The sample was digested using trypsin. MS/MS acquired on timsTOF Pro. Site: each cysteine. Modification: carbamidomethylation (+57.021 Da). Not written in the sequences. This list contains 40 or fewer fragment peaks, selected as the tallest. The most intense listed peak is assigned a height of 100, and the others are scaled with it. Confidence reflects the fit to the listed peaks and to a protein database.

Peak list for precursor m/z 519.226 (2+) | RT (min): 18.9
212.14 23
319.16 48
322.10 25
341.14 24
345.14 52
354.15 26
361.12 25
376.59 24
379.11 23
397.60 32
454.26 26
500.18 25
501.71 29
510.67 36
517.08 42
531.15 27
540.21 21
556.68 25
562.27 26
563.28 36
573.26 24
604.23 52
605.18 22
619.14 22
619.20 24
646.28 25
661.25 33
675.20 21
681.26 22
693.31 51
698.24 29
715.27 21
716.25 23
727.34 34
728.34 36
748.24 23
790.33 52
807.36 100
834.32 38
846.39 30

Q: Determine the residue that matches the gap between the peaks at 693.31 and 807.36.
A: Peak-to-peak difference 114.05; matches asparagine (N), residue mass 114.04.

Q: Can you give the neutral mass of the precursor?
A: 1036.437 Da; that is (m/z − 1.00728) times 2.

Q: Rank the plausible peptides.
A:
* TENMDKDGK (0.99)

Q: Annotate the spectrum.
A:
319.16  y3
345.14  b3
361.12  int. NMD
562.27  y5
693.31  y6
790.33  y7-NH3
807.36  y7
834.32  b7

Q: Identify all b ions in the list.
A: b3 and b7.

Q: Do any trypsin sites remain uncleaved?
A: 1 altogether: after K6.